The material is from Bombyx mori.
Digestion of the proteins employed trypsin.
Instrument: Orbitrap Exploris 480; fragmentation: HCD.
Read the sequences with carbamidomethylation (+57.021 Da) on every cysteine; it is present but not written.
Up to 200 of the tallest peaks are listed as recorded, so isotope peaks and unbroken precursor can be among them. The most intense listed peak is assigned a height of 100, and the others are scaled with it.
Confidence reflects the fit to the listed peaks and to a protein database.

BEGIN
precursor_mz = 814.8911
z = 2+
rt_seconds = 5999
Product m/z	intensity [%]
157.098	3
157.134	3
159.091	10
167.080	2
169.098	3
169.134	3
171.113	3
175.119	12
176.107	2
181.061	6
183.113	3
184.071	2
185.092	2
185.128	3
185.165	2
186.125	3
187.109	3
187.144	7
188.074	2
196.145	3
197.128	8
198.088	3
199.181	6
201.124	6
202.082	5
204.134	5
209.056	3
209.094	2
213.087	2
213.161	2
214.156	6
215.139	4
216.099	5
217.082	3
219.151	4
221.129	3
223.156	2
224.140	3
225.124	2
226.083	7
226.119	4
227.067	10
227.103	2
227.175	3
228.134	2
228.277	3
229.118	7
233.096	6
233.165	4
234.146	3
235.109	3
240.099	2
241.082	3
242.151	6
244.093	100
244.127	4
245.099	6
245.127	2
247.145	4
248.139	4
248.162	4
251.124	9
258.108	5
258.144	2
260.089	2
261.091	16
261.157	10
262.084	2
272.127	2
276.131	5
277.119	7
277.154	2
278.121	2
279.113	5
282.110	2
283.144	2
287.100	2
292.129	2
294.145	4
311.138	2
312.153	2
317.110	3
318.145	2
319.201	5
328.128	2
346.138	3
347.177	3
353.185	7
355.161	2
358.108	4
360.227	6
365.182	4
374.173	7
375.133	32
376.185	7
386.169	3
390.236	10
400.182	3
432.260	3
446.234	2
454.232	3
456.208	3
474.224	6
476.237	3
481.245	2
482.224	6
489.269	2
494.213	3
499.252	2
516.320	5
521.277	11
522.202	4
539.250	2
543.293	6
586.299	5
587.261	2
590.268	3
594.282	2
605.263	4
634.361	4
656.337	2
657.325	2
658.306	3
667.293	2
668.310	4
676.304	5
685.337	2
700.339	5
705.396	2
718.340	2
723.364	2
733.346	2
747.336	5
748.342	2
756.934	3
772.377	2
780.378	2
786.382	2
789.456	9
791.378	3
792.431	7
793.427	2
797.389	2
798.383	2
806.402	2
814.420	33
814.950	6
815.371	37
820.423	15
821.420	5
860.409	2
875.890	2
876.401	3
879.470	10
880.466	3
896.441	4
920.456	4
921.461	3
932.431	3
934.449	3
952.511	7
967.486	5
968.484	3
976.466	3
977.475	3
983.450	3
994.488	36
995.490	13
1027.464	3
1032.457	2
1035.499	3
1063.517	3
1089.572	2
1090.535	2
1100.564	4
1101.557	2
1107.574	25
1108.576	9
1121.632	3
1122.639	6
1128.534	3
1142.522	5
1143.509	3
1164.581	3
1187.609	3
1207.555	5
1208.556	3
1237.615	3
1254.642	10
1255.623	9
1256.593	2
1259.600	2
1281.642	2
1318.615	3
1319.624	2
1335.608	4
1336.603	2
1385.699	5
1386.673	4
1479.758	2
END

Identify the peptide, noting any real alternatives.
1) DQMFLN[Deamidated]SSALMAATK	99%

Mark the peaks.
244.09 -> b2+, 994.49 -> y10+, 375.13 -> b3+, 1107.57 -> y11+, 995.49 -> y10+ isotope, 521.28 -> y5+, 227.07 -> b2-NH3+, 879.47 -> y9+, 390.24 -> y4+, 1254.64 -> y12+, 1108.58 -> y11+ isotope, 376.19 -> internal FLN[Deamidated], 229.12 -> internal LN[Deamidated], 226.08 -> b2-H2O+, 792.43 -> y8+, 201.12 -> internal LN[Deamidated]-CO, 245.10 -> b2+ isotope, 319.20 -> y3+, 216.10 -> a2+, 634.36 -> y6+, 248.16 -> y2+, 358.11 -> b3-NH3+, 522.20 -> b4+, 880.47 -> y9+ isotope, 157.13 -> internal AL-CO, 1237.62 -> y12-NH3+, 185.13 -> internal AL, 1089.57 -> y11-H2O+, 705.40 -> y7+, 793.43 -> y8+ isotope

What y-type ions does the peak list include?
y2, y3, y4, y5, y6, y7, y8, y9, y10, y11 and y12.

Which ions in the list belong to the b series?
b2, b3 and b4.

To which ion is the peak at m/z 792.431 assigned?
Peak at m/z 792.431, assigned y8+: the last 8 residues (SALMAATK), charge 1+.